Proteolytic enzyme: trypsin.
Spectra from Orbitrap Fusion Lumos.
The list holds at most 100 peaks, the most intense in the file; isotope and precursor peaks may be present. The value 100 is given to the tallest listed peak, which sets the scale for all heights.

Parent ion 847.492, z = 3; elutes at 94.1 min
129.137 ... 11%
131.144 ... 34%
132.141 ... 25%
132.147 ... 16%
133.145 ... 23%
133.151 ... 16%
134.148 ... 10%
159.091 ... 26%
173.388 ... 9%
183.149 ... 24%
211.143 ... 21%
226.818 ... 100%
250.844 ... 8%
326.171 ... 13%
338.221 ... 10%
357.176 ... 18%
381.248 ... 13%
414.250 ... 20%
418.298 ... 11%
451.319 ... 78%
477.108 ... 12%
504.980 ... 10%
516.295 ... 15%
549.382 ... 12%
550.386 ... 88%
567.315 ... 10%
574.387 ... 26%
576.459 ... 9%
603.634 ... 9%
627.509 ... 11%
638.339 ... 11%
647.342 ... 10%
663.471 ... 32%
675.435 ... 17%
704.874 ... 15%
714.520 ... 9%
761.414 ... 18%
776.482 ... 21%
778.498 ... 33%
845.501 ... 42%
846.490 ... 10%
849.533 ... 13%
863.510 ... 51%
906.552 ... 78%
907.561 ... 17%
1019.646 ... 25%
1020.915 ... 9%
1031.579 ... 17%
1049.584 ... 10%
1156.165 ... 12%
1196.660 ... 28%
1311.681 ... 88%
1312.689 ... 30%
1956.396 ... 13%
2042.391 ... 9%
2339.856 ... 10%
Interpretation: (tmtpro)-LGVTTSWFDPLIGADIVK(tmtpro) (secure)
Theoretical neutral mass: 2539.4547 Da
Bond coverage: 15 of 17
Neutral mass: 2539.454 Da
Order not shown by the fragments: G2-V3, P10-L11
What each peak is:
129.137	tag reporter
131.144	tag reporter
132.141	tag reporter
132.147	tag reporter
133.145	tag reporter
133.151	tag reporter
134.148	tag reporter
159.091	imm W
183.149	int PL-CO
211.143	int PL
326.171	int DPL
357.176	int IGAD
381.248	int PLIG
418.298	b1
451.319	y1
550.386	y2
567.315	int PLIGAD
574.387	b3
663.471	y3
675.435	b4
776.482	b5
778.498	y4
845.501	b6-H2O
849.533	y5
863.510	b6
906.552	y6
907.561	y6 isotope
1019.646	y7
1031.579	b7-H2O
1049.584	b7
1196.660	b8
1311.681	b9
1312.689	b9 isotope